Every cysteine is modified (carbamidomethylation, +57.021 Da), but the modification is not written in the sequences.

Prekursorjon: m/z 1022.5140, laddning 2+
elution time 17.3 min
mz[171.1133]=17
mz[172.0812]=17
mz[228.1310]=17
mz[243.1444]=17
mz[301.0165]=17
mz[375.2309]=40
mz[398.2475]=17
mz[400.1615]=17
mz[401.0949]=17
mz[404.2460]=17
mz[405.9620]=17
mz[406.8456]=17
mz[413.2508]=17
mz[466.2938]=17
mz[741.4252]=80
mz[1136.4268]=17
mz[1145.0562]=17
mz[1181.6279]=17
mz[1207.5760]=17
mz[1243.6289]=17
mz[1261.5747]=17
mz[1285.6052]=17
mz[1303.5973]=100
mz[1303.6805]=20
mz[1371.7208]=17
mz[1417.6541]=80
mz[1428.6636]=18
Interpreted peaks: {"b2": 171.1133, "int NK": 243.1444, "y3": 375.2309, "b4": 398.2475, "int GINK": 413.2508, "b7": 741.4252, "b11": 1181.6279, "y11-H2O": 1285.6052, "y11": 1303.5973, "y12": 1417.6541}
ID: LGINKTNPDDLTEEEISR
ID confidence: very likely, 90%
Formula: C85H142N24O34 | Theoretical neutral mass: 2043.0120 Da | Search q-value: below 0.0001 | Observed mass: 2043.013 Da | Order not shown by the fragments: L1-G2, I3-N4, K5-T6, P8-L11, T12-E15, I16-R18

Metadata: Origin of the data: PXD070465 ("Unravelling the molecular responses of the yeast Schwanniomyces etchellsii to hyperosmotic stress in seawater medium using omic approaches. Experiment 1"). Sample conditions: organism: Schwanniomyces etchellsii; strain: CECT 11406; material: yeast cells. The peptides result from digestion with trypsin. Acquisition instrument: TripleTOF 6600+.